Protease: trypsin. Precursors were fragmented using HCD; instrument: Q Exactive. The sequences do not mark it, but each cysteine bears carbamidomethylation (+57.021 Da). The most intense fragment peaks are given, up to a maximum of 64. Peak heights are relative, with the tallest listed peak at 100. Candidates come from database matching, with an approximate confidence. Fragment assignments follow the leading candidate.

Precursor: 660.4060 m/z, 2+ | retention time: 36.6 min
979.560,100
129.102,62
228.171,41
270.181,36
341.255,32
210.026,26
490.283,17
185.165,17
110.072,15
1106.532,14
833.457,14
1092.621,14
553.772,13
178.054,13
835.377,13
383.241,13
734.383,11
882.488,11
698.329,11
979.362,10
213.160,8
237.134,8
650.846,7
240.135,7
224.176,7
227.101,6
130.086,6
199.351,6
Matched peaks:
y9+ 979.560
y1-H2O+ 129.102
b2+ 228.171
b3+ 341.255
y9++ 490.283
imm. H 110.072
y3+ 383.241
internal-VH 237.134
internal-PE 227.101
y1-NH3+ 130.086
Putative peptide: VKIPEGLTVHVK
Confidence in the match: 0.90
Mods: none | Calculated mass: 1318.7973 Da | Mass error: +0.1 ppm | Explained intensity: 56% | Cleavages seen: 3 of 11 | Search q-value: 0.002 | Order not fixed by the main ion series: V1-K2, P4-V9, H10-K12